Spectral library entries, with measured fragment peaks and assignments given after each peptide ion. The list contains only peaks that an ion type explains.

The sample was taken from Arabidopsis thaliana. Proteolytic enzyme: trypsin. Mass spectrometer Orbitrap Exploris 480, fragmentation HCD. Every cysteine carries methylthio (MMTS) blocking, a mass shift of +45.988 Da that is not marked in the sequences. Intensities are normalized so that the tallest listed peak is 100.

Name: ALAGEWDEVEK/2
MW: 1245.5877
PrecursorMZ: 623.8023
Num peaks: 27
129.066 8 internal AG
129.102 10 y1-H2O
130.087 3 y1-NH3
147.113 12 y1
157.134 100 a2
159.092 7 imm W
185.129 64 b2
187.072 4 internal GE
201.124 5 internal EV-CO
229.119 3 internal EV
245.078 6 internal DE
256.166 7 b3
258.110 7 internal AGE
258.145 5 y2-H2O
274.120 4 internal WD-CO
276.155 8 y2
302.114 3 internal WD
313.187 2 b4
375.223 8 y3
431.156 4 internal EWD
486.255 4 y4-H2O
504.267 10 y4
619.297 16 y5
805.374 29 y6
934.417 8 y7
991.438 40 y8
1062.476 63 y9
Match confidence: very strong

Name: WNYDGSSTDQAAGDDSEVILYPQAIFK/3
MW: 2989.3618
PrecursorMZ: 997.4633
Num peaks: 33
120.081 9 imm F
129.103 12 y1-H2O
130.087 6 y1-NH3
136.076 13 imm Y
147.114 12 y1
159.092 10 imm W
199.072 9 internal TD-H2O
217.083 9 internal TD
226.120 15 internal PQ
284.105 6 b2-NH3
288.084 5 internal GDD
294.182 14 y2
297.157 18 internal PQA
301.131 11 b2
407.268 5 y3
410.241 21 internal PQAI
460.219 10 internal YPQA
478.305 10 y4
557.308 5 internal PQAIF
579.223 11 b4
606.365 7 y5
686.396 6 y6-NH3
703.415 100 y6
866.481 83 y7
979.565 49 y8
1026.383 9 b9
1092.652 31 y9
1154.442 7 b10
1191.717 13 y10
1208.452 7 b11-NH3
1225.485 9 b11
1296.519 12 b12
1799.677 9 b17
Match confidence: very strong